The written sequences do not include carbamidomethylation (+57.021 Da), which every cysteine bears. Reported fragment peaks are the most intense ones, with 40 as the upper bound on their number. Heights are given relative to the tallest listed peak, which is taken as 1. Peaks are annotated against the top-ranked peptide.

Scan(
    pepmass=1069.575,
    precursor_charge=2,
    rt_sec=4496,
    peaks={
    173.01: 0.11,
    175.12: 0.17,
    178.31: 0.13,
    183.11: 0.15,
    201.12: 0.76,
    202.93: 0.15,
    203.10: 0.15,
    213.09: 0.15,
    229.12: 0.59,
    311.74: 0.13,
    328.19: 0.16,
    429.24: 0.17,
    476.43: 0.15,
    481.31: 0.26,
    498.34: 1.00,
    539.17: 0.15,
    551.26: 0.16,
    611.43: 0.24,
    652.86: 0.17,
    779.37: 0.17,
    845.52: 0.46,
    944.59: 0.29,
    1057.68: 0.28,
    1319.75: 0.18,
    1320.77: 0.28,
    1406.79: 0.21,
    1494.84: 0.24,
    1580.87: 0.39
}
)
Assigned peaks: y1+ +R = 175.12, y4+ +PLL = 498.34, y5+ +I = 611.43, y7+ +SF = 845.52, y8+ +V = 944.59, y9+ +L = 1057.68, y11+ +FD = 1319.75, y12+ +S = 1406.79, y14+ +SS = 1580.87, b2+ +DI = 229.12, b3+ +V = 328.19, b4+ +T = 429.24, y4-NH3+ = 481.31, a2+ = 201.12, y11+ 13C = 1320.77
Putative peptide: DIVTESSSFDLVSFIPLLR
ID confidence: 0.99
Mods: none
Chemical formula: C98H156N22O31
Monoisotopic mass: 2137.1307 Da
Explained intensity: 73%
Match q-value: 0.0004
Stretches of unproven order: D1-I2, F9-D10, S13-F14, P16-L18

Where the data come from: Digestion enzyme: trypsin. Note that the instrument was Orbitrap Fusion Lumos.